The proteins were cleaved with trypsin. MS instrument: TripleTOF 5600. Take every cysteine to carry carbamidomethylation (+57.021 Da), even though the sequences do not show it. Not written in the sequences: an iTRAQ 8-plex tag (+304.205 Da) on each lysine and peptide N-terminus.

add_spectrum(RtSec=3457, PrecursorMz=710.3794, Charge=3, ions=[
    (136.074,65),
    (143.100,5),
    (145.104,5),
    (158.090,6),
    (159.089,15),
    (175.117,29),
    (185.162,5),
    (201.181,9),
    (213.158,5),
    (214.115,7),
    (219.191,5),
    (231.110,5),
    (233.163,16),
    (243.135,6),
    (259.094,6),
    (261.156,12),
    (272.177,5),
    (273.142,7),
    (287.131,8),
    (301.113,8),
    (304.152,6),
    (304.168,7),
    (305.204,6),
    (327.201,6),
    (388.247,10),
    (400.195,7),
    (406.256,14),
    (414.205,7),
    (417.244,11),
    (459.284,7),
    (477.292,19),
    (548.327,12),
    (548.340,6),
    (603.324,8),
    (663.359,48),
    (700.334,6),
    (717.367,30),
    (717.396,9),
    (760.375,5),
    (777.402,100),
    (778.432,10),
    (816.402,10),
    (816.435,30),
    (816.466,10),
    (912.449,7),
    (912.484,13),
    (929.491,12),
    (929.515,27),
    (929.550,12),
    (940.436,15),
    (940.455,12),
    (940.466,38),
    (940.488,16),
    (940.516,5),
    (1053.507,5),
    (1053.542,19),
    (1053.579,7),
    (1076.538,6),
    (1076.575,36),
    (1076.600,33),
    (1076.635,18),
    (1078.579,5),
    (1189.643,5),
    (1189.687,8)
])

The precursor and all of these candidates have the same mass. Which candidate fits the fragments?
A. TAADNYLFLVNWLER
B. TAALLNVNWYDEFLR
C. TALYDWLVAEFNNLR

Option A. Matches (b and y ions) = 16 for A, 4 for B and 4 for C.

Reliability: almost certain
Fragment matches:
ion	m/z
y1	175.117
y2	304.168
y3	417.244
y4	603.324
y5	717.367
y6	816.435
y7	929.515
y8	1076.600
y9	1189.687
b1	406.256
b2	477.292
b3	548.340
b4	663.359
b5	777.402
b6	940.466
b7	1053.542
y1-NH3	158.090
y2-NH3	287.131
y5-NH3	700.334
y7-NH3	912.484
b2-H2O	459.284
b5-NH3	760.375
LV internal	213.158
LE internal	243.135
ADN internal	301.113
LVN internal	327.201
VNW internal	400.195
Imm-Y	136.074
Imm-W	159.089